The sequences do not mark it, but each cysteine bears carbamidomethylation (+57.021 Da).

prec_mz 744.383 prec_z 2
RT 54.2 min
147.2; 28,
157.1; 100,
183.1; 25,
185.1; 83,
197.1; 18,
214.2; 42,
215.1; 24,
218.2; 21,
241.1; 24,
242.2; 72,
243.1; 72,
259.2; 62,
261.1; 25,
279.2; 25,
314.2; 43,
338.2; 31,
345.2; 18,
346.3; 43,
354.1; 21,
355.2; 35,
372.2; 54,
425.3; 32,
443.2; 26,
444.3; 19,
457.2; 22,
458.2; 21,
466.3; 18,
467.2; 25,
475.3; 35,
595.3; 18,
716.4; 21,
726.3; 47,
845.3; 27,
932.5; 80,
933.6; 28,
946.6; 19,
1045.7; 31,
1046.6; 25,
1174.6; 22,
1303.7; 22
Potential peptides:
1) ALEELSEQLEQAK: 0.99
Mods: none | Chemical formula: C63H106N16O25 | Calculated mass: 1486.7515 Da | Backbone bonds with an ion: 10 of 12 | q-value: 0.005 | From protein: Myosin-10 (MYH10, P35580) | Species: Homo sapiens | Precursor neutral mass: 1486.751 Da | Peptide ends: one end was not made by the enzyme | Order not fixed by the main ion series: A1-L2, Q8-L9
What each peak is: y1 at 147.2, a2 at 157.1, b2 at 185.1, y2 at 218.2, b3 at 314.2, y3 at 346.3, b4-H2O at 425.3, b4 at 443.2, y4-H2O at 457.2, y4 at 475.3, y6 at 716.4, y7 at 845.3, y8 at 932.5, y8 M+1 at 933.6, y9 at 1045.7, y9 M+1 at 1046.6, y10 at 1174.6, y11 at 1303.7

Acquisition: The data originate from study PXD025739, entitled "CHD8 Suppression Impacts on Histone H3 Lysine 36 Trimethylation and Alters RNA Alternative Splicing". Taxonomy: Homo sapiens. Recorded for this sample: strain: iPSC-derived neural progenitor line GM8330-8; material: nuclear fraction; treatment: CHD8 immunoprecipitation (antibody NB100-60418, C-terminal); extract: co-immunoprecipitate, in-gel trypsin digest. Digestion: trypsin. Spectra from Orbitrap Fusion, fragmentation method HCD. Fragment m/z values are accurate only to about 0.5.